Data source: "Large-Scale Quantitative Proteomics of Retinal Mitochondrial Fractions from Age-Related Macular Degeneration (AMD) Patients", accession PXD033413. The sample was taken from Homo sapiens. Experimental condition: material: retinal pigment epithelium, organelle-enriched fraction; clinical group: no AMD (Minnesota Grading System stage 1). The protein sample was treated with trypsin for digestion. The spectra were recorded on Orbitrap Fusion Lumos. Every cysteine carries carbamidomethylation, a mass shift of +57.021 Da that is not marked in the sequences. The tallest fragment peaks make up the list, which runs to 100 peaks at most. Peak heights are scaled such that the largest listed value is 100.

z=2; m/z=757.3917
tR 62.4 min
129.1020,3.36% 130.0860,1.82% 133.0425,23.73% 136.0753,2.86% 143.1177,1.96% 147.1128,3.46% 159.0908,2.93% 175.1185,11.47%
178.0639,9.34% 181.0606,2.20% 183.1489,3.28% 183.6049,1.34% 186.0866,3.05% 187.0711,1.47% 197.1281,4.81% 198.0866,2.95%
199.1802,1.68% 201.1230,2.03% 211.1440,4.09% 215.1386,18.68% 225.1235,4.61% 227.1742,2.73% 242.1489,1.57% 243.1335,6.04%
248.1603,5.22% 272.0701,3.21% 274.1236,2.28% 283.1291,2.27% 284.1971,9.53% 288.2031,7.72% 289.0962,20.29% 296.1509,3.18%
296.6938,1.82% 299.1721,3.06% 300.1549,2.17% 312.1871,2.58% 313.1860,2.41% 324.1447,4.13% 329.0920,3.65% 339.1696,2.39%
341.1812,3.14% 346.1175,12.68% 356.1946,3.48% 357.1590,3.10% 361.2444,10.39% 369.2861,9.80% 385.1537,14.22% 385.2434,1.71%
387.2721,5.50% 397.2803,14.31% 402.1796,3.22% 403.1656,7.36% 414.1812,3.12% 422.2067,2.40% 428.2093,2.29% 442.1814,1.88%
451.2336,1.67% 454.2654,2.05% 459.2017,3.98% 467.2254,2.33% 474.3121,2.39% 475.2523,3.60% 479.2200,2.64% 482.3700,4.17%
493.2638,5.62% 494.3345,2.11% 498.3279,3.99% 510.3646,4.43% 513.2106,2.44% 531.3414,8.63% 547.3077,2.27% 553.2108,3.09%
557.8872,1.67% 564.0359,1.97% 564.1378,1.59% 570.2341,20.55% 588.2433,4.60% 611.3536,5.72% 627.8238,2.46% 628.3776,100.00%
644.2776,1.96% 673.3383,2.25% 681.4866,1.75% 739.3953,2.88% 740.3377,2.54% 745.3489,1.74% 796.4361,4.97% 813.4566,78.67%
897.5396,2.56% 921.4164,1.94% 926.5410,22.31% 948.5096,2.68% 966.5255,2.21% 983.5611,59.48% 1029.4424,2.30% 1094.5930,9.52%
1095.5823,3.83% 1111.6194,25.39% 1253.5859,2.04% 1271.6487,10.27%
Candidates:
  ELCQGLGQPGSVLR - 99%
PTMs: only the fixed ones; Calculated monoisotopic mass: 1512.7719 Da; Precursor mass error: -2.0 ppm; Share of listed intensity explained: 69%; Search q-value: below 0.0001; Species: Homo sapiens; Neutral mass: 1512.769 Da
Fragment assignments:
628.3776 → y6
813.4566 → y8
983.5611 → y10
1111.6194 → y11
133.0425 → C(cam) immonium
926.5410 → y9
570.2341 → b5-H2O
289.0962 → internal-CQ
215.1386 → a2
385.1537 → b3-H2O
346.1175 → internal-CQG
175.1185 → y1
1271.6487 → y12
1094.5930 → y11-NH3
288.2031 → y2
403.1656 → b3
243.1335 → b2
611.3536 → y6-NH3
387.2721 → y3
796.4361 → y8-NH3
225.1235 → b2-H2O
588.2433 → b5
459.2017 → internal-LCQG
356.1946 → internal-QGLG
402.1796 → internal-LCQ
341.1812 → internal-PGSV
299.1721 → internal-QGL
186.0866 → internal-QG
740.3377 → b7-H2O
513.2106 → b4-H2O
274.1236 → internal-LC
547.3077 → y11-H2O 2+
454.2654 → internal-PGSVL